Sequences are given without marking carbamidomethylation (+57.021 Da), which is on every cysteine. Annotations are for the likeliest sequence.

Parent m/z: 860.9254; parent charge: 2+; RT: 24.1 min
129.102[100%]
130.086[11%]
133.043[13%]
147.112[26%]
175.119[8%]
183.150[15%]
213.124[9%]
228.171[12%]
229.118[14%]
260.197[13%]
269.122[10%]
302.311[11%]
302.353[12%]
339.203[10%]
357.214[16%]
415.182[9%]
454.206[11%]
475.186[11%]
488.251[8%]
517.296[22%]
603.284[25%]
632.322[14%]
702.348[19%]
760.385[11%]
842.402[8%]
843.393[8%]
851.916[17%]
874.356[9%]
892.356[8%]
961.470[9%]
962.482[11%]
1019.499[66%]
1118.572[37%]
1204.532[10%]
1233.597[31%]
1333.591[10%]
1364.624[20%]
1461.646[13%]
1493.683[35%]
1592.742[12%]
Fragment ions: 147.112 = y1, 260.197 = y2, 517.296 = y4, 632.322 = y5, 760.385 = y6, 962.482 = y8, 1019.499 = y9, 1118.572 = y10, 1233.597 = y11, 1364.624 = y12, 1493.683 = y13, 1592.742 = y14, 228.171 = b2, 357.214 = b3, 488.251 = b4, 603.284 = b5, 702.348 = b6, 961.470 = b9, 1204.532 = b11, 1333.591 = b12, 1461.646 = b13, 129.102 = y1-H2O, 130.086 = y1-NH3, 339.203 = b3-H2O, 842.402 = b8-H2O, 843.393 = b8-NH3, 851.916 = prec-H2O^2+, 229.118 = internal VE, 475.186 = internal VEMD
Peptide call: KVEMDVGTTQDEQLK
Confidence in the match: 99%
Mods: none; Monoisotopic mass: 1719.8349 Da; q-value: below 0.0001; Order taken from the database: none

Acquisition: Derived from Giardia duodenalis assemblage B. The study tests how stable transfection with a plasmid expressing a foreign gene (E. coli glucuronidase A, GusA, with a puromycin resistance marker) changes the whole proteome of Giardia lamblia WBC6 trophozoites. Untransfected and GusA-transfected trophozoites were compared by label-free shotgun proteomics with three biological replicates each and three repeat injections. Experimental condition: strain: WBC6; material: trophozoites; genotype: wild type (untransfected); medium: modified TYI-S-33. Proteins were cut into peptides with trypsin. Acquisition details: instrument Q Exactive HF, fragmentation HCD.